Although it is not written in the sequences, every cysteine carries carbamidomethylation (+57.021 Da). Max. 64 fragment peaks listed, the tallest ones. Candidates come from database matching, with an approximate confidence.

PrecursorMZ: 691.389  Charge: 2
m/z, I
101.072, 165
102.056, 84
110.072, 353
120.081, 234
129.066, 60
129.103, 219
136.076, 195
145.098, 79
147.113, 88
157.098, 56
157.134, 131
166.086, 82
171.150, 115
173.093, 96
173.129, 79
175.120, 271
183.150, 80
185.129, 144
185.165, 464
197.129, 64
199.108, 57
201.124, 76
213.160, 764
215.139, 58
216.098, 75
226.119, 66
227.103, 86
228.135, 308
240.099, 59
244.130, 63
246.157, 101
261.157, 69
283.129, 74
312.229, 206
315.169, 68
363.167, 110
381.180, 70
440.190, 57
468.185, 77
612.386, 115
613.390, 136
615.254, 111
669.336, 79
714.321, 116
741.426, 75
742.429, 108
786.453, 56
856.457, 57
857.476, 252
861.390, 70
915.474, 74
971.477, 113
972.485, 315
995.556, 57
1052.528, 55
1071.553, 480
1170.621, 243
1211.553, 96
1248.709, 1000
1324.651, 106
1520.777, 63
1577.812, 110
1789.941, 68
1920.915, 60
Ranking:
- VLVVDDEPQIVR (confident, 99%)
Mods: none
Monoisotopic mass: 1380.7613 Da
Intensity explained: 24%
Bond coverage: 7 of 11
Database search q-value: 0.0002
Taxon: Streptomyces rimosus
Observed mass: 1380.763 Da
Residues whose order the peaks leave open: V1-L2, P8-V11
Assignments:
101.07 → imm. Q
102.06 → imm. E
175.12 → y1
185.17 → a2
213.16 → b2
312.23 → b3
612.39 → y5
741.43 → y6
856.46 → y7
971.48 → y8

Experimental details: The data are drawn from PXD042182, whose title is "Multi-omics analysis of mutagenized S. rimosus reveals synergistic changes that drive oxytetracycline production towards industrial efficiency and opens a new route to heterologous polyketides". In terms of species, the sample is from Streptomyces rimosus subsp. rimosus. Multi-omics comparison of wild-type Streptomyces rimosus with a classical-mutagenesis oxytetracycline hyperproducer, and a derivative in which the oxytetracycline cluster was deleted, grown in mannitol minimal medium. Label-free proteomes were taken during the oxytetracycline production phase (24 h) in biological triplicates. The runs here are MaxQuant peak-list partitions that each contain spectra from all samples. Sample conditions: material: cells. Digestion enzyme: trypsin. The mass spectrometer used for acquisition was Q Exactive HF. Processing: isotope clusters collapsed and converted to charge 1; other peaks left as measured.